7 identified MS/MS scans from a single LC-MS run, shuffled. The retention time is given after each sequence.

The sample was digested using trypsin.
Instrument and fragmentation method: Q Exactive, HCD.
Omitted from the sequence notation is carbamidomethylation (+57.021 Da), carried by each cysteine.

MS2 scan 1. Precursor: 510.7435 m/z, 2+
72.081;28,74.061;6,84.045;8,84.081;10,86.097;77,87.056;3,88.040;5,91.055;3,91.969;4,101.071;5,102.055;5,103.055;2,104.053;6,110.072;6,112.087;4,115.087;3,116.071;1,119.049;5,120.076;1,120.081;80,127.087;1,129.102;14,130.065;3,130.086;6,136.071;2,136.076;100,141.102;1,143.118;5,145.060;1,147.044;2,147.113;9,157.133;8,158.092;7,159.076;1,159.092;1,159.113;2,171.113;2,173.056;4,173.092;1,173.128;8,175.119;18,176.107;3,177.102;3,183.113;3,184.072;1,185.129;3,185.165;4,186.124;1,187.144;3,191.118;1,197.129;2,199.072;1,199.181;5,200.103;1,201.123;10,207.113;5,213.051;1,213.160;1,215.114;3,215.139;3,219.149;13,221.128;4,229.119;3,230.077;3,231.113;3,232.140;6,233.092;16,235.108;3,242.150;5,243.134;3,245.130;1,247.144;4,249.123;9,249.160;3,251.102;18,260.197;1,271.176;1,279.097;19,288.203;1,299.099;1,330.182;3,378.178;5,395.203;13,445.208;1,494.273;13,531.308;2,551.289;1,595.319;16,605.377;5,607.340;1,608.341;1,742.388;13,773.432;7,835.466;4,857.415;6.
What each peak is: [(136.08, "Imm-Y"), (120.08, "Imm-F"), (72.08, "Imm-V"), (279.10, "b2"), (251.10, "a2"), (175.12, "y1"), (595.32, "y5"), (395.20, "y3"), (494.27, "y4"), (742.39, "y6"), (201.12, "int(TV)"), (249.12, "int(FT)"), (173.13, "int(TV-CO)"), (158.09, "y1-NH3"), (232.14, "y2"), (74.06, "Imm-T"), (857.42, "y7"), (88.04, "Imm-D"), (378.18, "y3-NH3"), (221.13, "int(FT-CO)"), (112.09, "Imm-R-NH3"), (215.11, "y2-NH3"), (183.11, "int(TV-H2O)"), (231.11, "int(FT-H2O)")]
ID: YDFTVYGR
ID confidence: 0.99
Eluted at 22.0 min

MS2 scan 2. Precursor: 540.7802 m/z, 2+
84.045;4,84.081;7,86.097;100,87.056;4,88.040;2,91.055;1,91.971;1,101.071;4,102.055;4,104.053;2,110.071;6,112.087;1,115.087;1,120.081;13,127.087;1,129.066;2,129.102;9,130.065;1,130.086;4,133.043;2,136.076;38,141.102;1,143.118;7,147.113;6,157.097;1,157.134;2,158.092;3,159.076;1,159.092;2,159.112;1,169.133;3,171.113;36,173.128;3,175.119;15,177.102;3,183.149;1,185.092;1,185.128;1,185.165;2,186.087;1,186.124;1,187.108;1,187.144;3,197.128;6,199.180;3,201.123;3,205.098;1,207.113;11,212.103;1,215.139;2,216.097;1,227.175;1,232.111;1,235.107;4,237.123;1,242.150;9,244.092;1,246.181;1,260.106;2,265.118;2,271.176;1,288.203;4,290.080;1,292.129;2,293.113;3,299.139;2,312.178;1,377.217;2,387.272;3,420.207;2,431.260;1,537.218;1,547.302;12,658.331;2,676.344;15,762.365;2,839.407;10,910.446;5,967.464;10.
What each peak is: [(86.10, "Imm-L/I"), (136.08, "Imm-Y"), (171.11, "b2"), (676.34, "y5"), (175.12, "y1"), (547.30, "y4"), (207.11, "int(AY-CO)"), (839.41, "y6"), (967.46, "y8"), (242.15, "b3"), (143.12, "a2"), (910.45, "y7"), (84.05, "Imm-E-H2O"), (235.11, "int(AY)"), (102.06, "Imm-E"), (101.07, "int(GA-CO)"), (288.20, "y2"), (293.11, "int(YE)"), (387.27, "y3"), (158.09, "y1-NH3"), (420.21, "y6(2+)"), (265.12, "int(YE-CO)"), (658.33, "y5-H2O"), (292.13, "int(GAY)"), (133.04, "Imm-C(cam)"), (260.11, "int(CV)"), (129.07, "int(GA)"), (232.11, "int(CV-CO)"), (271.18, "y2-NH3"), (112.09, "Imm-R-NH3"), (290.08, "int(EC)")]
ID: LGAYECVLR
ID confidence: 0.99
Eluted at 19.0 min

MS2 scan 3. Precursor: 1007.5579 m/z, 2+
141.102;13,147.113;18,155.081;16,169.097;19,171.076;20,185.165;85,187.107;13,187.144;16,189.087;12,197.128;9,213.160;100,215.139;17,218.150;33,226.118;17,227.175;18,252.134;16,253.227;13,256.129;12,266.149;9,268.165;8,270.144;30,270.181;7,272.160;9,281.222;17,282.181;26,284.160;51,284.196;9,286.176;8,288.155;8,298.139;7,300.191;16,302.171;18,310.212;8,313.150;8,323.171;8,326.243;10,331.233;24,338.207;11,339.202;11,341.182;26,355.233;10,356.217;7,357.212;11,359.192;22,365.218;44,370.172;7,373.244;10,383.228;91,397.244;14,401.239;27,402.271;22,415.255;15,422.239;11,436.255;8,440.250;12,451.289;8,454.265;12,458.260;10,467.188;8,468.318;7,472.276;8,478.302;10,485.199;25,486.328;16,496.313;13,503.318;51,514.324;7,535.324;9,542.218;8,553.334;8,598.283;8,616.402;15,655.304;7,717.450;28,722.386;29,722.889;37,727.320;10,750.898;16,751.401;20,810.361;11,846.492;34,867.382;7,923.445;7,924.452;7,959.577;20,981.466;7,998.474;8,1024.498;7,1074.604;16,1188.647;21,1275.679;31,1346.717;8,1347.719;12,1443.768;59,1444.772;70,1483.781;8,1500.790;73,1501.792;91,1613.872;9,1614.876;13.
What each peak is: [(213.16, "b2"), (1501.79, "y15 13C"), (383.23, "b4-H2O"), (185.17, "a2"), (1500.79, "y15"), (1444.77, "y14 13C"), (1443.77, "y14"), (284.16, "int(STL-H2O)"), (503.32, "y5"), (722.89, "y14(2+) 13C"), (846.49, "y8"), (218.15, "y2"), (1275.68, "y12"), (270.14, "int(VST-H2O)"), (722.39, "y14(2+)"), (717.45, "y7"), (401.24, "b4"), (282.18, "b3-H2O"), (485.20, "int(PASND)"), (331.23, "y3"), (359.19, "int(STLG)"), (402.27, "y4"), (1188.65, "y11"), (751.40, "y15(2+) 13C"), (959.58, "y9"), (171.08, "int(ST-H2O)"), (169.10, "int(PA)"), (147.11, "y1"), (302.17, "int(STL)"), (215.14, "int(TL)"), (226.12, "int(GPA)"), (187.14, "int(TL-CO)"), (750.90, "y15(2+)"), (300.19, "b3"), (1074.60, "y10"), (486.33, "a5"), (155.08, "int(GP)"), (616.40, "y6"), (1614.88, "y16 13C"), (187.11, "int(VS)"), (496.31, "b5-H2O"), (141.10, "int(PA-CO)"), (256.13, "int(PAS)"), (189.09, "int(ST)"), (1347.72, "y13 13C"), (339.20, "int(LGPA)"), (357.21, "int(TALA)"), (373.24, "a4"), (1613.87, "y16"), (197.13, "int(TL-H2O)"), (272.16, "int(TLG)"), (598.28, "int(PASNDI)"), (288.16, "int(VST)"), (1346.72, "y13"), (553.33, "b6-H2O"), (286.18, "int(ITA)"), (313.15, "int(GPAS)"), (268.17, "int(LGP)"), (370.17, "int(PASN)"), (514.32, "b5")]
ID: IVSTLGPASNDIETITALAK
ID confidence: 0.99
Eluted at 42.0 min

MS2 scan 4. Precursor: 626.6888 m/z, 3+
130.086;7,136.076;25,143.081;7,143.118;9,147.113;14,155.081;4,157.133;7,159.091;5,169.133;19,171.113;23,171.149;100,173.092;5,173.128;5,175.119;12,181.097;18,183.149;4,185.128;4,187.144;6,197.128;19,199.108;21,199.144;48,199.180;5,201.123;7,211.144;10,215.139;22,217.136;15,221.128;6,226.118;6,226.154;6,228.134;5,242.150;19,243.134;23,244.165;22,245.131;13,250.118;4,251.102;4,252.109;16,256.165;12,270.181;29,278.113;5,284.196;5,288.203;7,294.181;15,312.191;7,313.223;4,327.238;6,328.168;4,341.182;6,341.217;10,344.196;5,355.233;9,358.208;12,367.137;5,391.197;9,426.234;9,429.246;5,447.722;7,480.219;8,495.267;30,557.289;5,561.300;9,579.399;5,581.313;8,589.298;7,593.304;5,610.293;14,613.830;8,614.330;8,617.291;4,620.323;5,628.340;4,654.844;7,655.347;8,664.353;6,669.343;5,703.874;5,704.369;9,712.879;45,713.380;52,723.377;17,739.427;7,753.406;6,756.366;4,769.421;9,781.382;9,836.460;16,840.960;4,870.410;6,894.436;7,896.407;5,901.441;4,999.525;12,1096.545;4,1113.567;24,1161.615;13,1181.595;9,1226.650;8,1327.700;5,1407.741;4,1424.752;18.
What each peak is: [(171.15, "a2"), (713.38, "y12(2+) 13C"), (199.14, "b2"), (712.88, "y12(2+)"), (495.27, "y4"), (270.18, "b3"), (136.08, "Imm-Y"), (1113.57, "y9"), (171.11, "int(VA)"), (215.14, "int(TI)"), (244.17, "y2"), (199.11, "int(PT)"), (197.13, "int(TI-H2O)"), (242.15, "int(VAA)"), (1424.75, "y12"), (181.10, "int(PT-H2O)"), (723.38, "y6"), (252.11, "int(HN)"), (836.46, "y7"), (294.18, "int(LPT-H2O)"), (147.11, "y1"), (610.29, "y5"), (256.17, "int(AAL)"), (358.21, "y3"), (999.53, "y8"), (341.22, "b4"), (211.14, "int(LP)"), (355.23, "int(VAAL)"), (426.23, "int(PTIN)"), (769.42, "y13(2+)"), (143.12, "int(VA-CO)"), (704.37, "y12-NH3(2+)"), (391.20, "int(INY)"), (614.33, "y10(2+) 13C"), (655.35, "y11-H2O(2+)"), (1226.65, "y10"), (613.83, "y10(2+)"), (480.22, "int(LDHN)"), (157.13, "int(AL-CO)"), (130.09, "y1-NH3"), (143.08, "int(AA)"), (312.19, "int(LPT)"), (589.30, "int(PTINY)"), (664.35, "y11(2+)"), (341.18, "y3-NH3"), (187.14, "int(TI-CO)"), (226.15, "y2-H2O"), (367.14, "int(DHN)"), (278.11, "int(NY)"), (228.13, "int(IN)"), (1327.70, "y11"), (703.87, "y12-H2O(2+)"), (557.29, "y9(2+)"), (185.13, "int(AL)"), (1096.55, "y9-NH3"), (183.15, "int(LP-CO)"), (250.12, "int(NY-CO)"), (313.22, "a4")]
ID: VVAALPTINYLLDHNPK
ID confidence: 0.99
Eluted at 36.6 min

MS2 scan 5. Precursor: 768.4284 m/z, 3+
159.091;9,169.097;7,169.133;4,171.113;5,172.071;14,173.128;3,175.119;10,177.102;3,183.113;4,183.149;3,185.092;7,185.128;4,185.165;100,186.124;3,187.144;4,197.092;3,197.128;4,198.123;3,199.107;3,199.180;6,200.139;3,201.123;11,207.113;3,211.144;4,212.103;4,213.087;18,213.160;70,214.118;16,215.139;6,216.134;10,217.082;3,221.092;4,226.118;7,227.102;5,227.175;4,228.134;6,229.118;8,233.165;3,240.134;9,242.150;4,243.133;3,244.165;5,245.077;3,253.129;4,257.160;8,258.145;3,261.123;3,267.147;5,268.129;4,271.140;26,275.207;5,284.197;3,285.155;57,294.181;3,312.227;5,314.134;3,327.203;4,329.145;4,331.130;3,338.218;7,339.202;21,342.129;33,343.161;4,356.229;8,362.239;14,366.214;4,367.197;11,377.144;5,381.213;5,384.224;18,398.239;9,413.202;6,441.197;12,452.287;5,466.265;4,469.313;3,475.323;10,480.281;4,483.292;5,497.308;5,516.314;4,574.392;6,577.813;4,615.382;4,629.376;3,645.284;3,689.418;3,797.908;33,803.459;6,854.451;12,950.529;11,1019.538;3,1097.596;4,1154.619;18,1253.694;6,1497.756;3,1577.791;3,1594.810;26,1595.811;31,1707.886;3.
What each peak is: [(185.17, "a2"), (213.16, "b2"), (285.16, "int(NGI)"), (342.13, "int(PDE)"), (797.91, "y14(2+)"), (1595.81, "y14 13C"), (271.14, "int(VNG)"), (1594.81, "y14"), (1154.62, "y10"), (384.22, "int(IVNG)"), (362.24, "y3"), (854.45, "y15(2+)"), (441.20, "int(PDEV)"), (950.53, "y8"), (475.32, "y4"), (398.24, "int(NGII)"), (574.39, "y5"), (803.46, "y7"), (1253.69, "y11"), (377.14, "int(FND)"), (312.23, "b3"), (483.29, "b5"), (275.21, "y2"), (329.15, "int(NDV)"), (1097.60, "y9"), (577.81, "y10(2+)"), (466.27, "b5-NH3"), (327.20, "int(IVN)"), (689.42, "y6"), (284.20, "int(GII)"), (1707.89, "y15"), (1497.76, "y13"), (645.28, "int(PDEVGF)"), (1577.79, "y14-NH3")]
ID: VIVNGIIPDEVGFFNDVISKK
ID confidence: 0.99
Eluted at 48.2 min

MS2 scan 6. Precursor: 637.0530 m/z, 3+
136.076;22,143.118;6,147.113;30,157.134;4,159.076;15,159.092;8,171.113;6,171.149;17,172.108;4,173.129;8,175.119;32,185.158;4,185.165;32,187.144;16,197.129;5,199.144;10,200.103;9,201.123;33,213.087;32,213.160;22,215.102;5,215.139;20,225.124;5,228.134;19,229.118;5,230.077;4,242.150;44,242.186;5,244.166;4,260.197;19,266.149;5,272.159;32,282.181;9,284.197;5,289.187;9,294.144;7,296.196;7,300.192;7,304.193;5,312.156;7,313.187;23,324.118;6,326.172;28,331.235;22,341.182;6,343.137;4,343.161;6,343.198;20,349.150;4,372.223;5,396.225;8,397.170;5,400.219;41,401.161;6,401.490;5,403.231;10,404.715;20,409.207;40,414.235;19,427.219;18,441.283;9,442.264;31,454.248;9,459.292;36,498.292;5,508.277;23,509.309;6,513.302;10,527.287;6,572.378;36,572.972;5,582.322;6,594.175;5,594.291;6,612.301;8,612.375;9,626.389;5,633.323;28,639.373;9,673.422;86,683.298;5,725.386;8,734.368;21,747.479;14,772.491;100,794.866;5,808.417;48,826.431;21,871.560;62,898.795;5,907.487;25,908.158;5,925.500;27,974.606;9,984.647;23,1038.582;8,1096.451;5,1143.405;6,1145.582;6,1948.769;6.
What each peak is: [(772.49, "y7"), (673.42, "y6"), (871.56, "y8"), (808.42, "b8-H2O"), (242.15, "int(LQ)"), (400.22, "b4"), (459.29, "y4"), (572.38, "y5"), (201.12, "int(TV)"), (213.09, "int(PD)"), (272.16, "b3"), (185.17, "int(VL-CO)"), (442.26, "y4-NH3"), (147.11, "y1"), (326.17, "int(PDL)"), (925.50, "b9"), (907.49, "b9-H2O"), (984.65, "y9"), (313.19, "int(LQA)"), (331.24, "y3"), (213.16, "int(VL)"), (826.43, "b8"), (215.14, "int(LT)"), (343.20, "int(TLQ)"), (260.20, "y2"), (414.24, "int(TLQA)"), (427.22, "int(PDLT)"), (171.15, "int(VV-CO)"), (187.14, "int(LT-CO)"), (159.08, "b2"), (199.14, "int(VV)"), (441.28, "y4-H2O"), (200.10, "int(QA)"), (639.37, "int(PDLTVL)"), (282.18, "int(VVT-H2O)"), (173.13, "int(TV-CO)"), (1038.58, "b10"), (612.30, "b6"), (725.39, "b7"), (396.23, "int(GLQP)"), (300.19, "int(VVT)"), (143.12, "int(GL-CO)"), (594.29, "b6-H2O"), (171.11, "int(GL)"), (197.13, "int(LT-H2O)"), (229.12, "int(DL)"), (242.19, "y2-H2O"), (372.22, "a4"), (172.11, "int(QA-CO)"), (244.17, "a3")]
ID: TGLQPDLTVLVVTLQALK
ID confidence: 0.99
Eluted at 68.3 min

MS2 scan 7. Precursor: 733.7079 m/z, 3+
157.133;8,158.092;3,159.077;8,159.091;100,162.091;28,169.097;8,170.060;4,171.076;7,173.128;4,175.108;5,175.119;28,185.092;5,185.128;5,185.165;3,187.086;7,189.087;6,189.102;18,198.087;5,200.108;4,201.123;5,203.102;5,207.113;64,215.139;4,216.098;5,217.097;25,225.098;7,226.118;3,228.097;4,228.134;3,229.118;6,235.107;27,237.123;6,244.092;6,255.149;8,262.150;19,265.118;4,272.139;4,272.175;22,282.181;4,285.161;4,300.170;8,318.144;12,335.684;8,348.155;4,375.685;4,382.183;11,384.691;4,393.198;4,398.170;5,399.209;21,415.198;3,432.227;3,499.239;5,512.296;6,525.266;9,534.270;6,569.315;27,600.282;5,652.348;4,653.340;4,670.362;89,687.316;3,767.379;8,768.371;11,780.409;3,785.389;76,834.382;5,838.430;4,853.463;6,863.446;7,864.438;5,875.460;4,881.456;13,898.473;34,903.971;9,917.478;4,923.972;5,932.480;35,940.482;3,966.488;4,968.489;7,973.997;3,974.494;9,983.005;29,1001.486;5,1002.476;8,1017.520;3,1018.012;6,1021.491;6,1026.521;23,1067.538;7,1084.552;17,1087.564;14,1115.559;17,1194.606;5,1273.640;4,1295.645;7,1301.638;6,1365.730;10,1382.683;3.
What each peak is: [(159.09, "Imm-W"), (670.36, "y6"), (785.39, "y7"), (207.11, "a2"), (932.48, "y17(2+)"), (898.47, "y8"), (983.01, "y18(2+)"), (175.12, "y1"), (569.32, "y5"), (235.11, "b2"), (217.10, "b2-H2O"), (1026.52, "y19(2+)"), (272.18, "int(IW-CO)"), (399.21, "y3"), (262.15, "y2"), (1084.55, "y9"), (1115.56, "b11"), (1087.56, "a11"), (318.14, "b3-H2O"), (382.18, "y3-NH3"), (1365.73, "y12"), (903.97, "y16(2+)"), (974.49, "y18-NH3(2+)"), (767.38, "y7-H2O"), (169.10, "int(PA)"), (335.68, "y6(2+)"), (1002.48, "b10"), (300.17, "int(IW)"), (157.13, "int(AI-CO)"), (159.08, "int(TG)"), (171.08, "int(ST-H2O)"), (225.10, "int(HS)"), (229.12, "int(ID)"), (534.27, "y9-NH3(2+)"), (189.09, "int(ST)"), (1018.01, "y19-NH3(2+)"), (512.30, "y4"), (1301.64, "b12"), (923.97, "y17-NH3(2+)"), (834.38, "b8"), (201.12, "int(ID-CO)"), (185.13, "int(AI)"), (216.10, "int(TGG)"), (198.09, "int(TGG-H2O)"), (653.34, "y6-NH3"), (393.20, "y7(2+)"), (285.16, "y5(2+)"), (282.18, "int(PAI)"), (1273.64, "a12"), (200.11, "y3(2+)"), (652.35, "y6-H2O"), (875.46, "y15(2+)"), (158.09, "y1-NH3"), (1017.52, "y19-H2O(2+)"), (974.00, "y18-H2O(2+)"), (415.20, "int(WID)")]
ID: FSTGGNNRPAIWIDTGIHSR
ID confidence: 0.99
Eluted at 20.1 min